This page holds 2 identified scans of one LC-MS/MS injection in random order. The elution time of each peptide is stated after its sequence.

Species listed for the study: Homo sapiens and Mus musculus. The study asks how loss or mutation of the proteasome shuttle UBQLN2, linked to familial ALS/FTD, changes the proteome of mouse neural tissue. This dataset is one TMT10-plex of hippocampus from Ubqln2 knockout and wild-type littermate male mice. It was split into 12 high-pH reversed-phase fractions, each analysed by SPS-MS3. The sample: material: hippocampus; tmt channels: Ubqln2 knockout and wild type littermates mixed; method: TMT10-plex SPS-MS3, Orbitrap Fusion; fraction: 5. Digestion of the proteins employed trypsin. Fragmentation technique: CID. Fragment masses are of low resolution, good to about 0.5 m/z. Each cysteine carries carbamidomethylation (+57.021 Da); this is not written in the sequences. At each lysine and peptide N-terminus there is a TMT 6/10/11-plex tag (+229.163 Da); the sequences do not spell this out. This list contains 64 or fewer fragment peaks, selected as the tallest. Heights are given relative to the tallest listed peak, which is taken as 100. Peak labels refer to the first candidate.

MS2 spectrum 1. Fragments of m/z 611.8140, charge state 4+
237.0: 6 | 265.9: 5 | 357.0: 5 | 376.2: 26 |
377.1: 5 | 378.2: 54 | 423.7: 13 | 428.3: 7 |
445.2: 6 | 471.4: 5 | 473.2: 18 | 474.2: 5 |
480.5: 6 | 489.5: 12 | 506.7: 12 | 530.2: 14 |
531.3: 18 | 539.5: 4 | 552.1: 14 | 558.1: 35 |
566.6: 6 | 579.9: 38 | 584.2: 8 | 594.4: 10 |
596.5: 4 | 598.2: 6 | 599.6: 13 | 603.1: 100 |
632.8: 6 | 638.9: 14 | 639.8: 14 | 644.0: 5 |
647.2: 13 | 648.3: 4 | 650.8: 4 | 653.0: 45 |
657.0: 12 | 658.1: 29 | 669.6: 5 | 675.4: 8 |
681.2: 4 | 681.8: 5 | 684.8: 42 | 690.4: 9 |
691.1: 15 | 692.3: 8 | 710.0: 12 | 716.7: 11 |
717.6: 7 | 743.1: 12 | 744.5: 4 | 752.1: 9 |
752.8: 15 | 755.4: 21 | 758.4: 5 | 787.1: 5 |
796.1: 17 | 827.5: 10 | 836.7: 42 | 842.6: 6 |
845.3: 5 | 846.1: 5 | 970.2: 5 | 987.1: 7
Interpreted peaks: 237.0 (y2++); 376.2 (y1); 377.1 (y1 13C); 378.2 (y6++); 473.2 (y2); 474.2 (y2 13C); 506.7 (y9++); 530.2 (y3); 531.3 (b9++); 584.2 (y4-NH3); 599.6 (y12++); 653.0 (b12++); 657.0 (y13++); 681.2 (b13++); 716.7 (b14++); 743.1 (y15++ or b15-H2O++); 752.8 (b15++); 755.4 (y6); 796.1 (b16++); 845.3 (b17++)
Proposed peptides:
1. SEGEGEAATADGGAASVPGAGPK 99%
Eluted at 60.1 min

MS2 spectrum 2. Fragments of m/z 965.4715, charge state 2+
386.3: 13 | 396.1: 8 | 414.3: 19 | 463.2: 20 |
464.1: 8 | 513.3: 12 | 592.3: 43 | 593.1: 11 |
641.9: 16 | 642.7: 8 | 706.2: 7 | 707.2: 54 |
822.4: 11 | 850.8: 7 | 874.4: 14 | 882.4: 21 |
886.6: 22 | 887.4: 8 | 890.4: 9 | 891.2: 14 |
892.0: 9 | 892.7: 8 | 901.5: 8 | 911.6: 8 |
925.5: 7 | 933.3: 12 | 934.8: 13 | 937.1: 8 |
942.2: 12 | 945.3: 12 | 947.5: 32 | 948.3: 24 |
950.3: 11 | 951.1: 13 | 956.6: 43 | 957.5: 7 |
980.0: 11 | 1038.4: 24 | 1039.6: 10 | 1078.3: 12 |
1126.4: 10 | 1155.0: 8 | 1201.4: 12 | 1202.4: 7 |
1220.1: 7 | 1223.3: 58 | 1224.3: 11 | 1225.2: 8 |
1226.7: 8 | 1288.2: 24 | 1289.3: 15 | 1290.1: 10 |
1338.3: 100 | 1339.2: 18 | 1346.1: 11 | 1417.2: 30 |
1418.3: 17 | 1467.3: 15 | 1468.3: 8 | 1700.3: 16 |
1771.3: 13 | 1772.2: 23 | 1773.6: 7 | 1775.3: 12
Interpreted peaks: 396.1 (b2-H2O); 463.2 (y2); 464.1 (y2 13C); 592.3 (y3); 641.9 (b4); 707.2 (y4); 822.4 (y5); 951.1 (y6); 956.6 (parent-H2O++); 1038.4 (y7); 1201.4 (y8); 1202.4 (y8 13C); 1223.3 (b9); 1224.3 (b9 13C); 1288.2 (y9); 1289.3 (y9 13C); 1338.3 (b10); 1339.2 (b10 13C); 1417.2 (y10); 1418.3 (y10 13C); 1467.3 (b11); 1468.3 (b11 13C)
Proposed peptides:
1. PSVESYSEDDESK 99%
Eluted at 54.3 min